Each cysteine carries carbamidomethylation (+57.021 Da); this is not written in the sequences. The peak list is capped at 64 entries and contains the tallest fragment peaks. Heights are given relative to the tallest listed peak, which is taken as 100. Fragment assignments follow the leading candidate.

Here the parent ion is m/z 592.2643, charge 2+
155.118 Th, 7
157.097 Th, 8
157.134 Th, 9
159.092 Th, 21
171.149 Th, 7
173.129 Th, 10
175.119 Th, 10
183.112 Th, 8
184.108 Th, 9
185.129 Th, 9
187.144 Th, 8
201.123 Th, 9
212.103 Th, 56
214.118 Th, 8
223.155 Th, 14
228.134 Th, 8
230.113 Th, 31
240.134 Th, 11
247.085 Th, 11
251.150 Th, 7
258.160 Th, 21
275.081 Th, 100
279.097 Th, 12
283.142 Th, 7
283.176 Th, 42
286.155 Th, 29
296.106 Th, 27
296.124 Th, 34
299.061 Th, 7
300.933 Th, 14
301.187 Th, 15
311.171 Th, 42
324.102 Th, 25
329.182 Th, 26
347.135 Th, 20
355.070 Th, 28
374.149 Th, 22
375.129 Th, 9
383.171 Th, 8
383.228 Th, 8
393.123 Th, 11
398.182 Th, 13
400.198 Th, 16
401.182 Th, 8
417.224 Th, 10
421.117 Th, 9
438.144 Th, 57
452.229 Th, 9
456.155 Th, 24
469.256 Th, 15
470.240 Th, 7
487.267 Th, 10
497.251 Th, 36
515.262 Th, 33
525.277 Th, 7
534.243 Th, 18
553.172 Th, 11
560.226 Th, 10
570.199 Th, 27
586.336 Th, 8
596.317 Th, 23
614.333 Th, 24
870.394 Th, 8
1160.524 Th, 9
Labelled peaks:
- y2, 296.124
- y3, 456.155
- y4, 570.199
- b3, 230.113
- b4, 329.182
- b5, 515.262
- b6, 614.333
- y2-NH3, 279.097
- y3-H2O, 438.144
- y4-NH3, 553.172
- b3-H2O, 212.103
- b4-H2O, 311.171
- b5-H2O, 497.251
- b6-H2O, 596.317
- b8-H2O, 870.394
- a4, 301.187
- a5, 487.267
- a6, 586.336
- int VNC, 374.149
- int WVN, 400.198
- int WVNC, 560.226
- W immonium, 159.092
Assignment: AGTVWVNCYN (99%)
Mods: only the fixed ones | Formula: C52H74N14O16S | Error: +1.1 ppm | Explained intensity: 47% | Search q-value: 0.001

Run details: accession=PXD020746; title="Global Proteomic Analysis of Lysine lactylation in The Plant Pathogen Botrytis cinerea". Mycelia grown in YEPD, lysed in urea buffer, TCA/acetone precipitated, trypsin digested, high-pH reverse-phase fractionated, anti-lactyllysine immunoaffinity enriched; nanoLC C18 reversed-phase, Q Exactive Orbitrap data-dependent MS/MS. Sample conditions: organism: Botrytis cinerea; strain: B05.10; material: mycelium; genotype: wild type; medium: YEPD; extract: anti-lactyllysine enriched tryptic peptides. The proteins had been digested by trypsin. Tandem mass spectra were obtained on Q Exactive HF by means of HCD fragmentation.